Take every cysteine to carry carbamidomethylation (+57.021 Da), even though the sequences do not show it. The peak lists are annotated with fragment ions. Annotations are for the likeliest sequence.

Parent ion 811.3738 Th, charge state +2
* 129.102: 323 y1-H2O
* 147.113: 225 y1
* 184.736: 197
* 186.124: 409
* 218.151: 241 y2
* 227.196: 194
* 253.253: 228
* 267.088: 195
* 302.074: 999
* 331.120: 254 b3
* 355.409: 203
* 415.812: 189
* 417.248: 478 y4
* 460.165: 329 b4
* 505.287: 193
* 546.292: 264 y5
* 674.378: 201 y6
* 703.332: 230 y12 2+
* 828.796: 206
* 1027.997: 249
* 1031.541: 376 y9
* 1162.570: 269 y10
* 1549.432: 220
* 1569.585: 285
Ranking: {"TDNEMEEVKEAQAK": "very strong, 99%"}
PTMs: none
Molecular formula: C65H108N18O28S
Calculated monoisotopic mass: 1620.7301 Da
Matched intensity: 46%
Bonds covered: 9 of 13
Neutral mass: 1620.733 Da
Order not shown by the fragments: T1-D2, E6-V8, A11-Q12

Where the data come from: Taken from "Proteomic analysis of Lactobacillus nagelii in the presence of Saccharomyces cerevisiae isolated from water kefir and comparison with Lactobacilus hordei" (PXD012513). Sample conditions: organism: Liquorilactobacillus hordei; strain: TMW 1.1822; material: whole culture cells; treatment: none (single culture); time: 10 hour; medium: water kefir medium. The digesting enzyme was trypsin. How were the spectra acquired? On Q Exactive HF, using HCD.